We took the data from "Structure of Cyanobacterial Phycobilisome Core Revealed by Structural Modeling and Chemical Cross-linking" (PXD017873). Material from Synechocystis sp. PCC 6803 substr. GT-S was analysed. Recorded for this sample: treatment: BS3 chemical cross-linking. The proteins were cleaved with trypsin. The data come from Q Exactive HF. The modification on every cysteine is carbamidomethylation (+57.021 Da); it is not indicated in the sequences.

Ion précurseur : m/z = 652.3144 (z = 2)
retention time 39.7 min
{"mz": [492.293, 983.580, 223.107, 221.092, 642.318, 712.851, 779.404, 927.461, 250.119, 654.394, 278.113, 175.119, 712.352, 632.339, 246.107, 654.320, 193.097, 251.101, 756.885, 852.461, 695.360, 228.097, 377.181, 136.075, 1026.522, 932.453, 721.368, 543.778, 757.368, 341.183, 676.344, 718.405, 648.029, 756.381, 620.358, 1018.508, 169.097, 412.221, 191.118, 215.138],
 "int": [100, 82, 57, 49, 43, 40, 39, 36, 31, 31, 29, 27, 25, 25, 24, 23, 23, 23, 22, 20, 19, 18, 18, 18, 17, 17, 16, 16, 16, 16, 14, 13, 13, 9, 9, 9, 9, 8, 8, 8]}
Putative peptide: NYVGLDPDTPGR (strong)
Modifications: none
Elemental formula: C56H86N16O20
Calculated monoisotopic mass: 1302.6204 Da
Precursor error: -4.7 ppm
Source protein: Slr0600 protein (slr0600, P74746)
Species: Synechocystis sp.
Explained peaks: y_1 +R (175.12) | y_6 (642.32) | y_10 (1026.52) | b_2 +NY (278.11) | b_3 +V (377.18) | a_2 (250.12) | imm(Y) (136.08)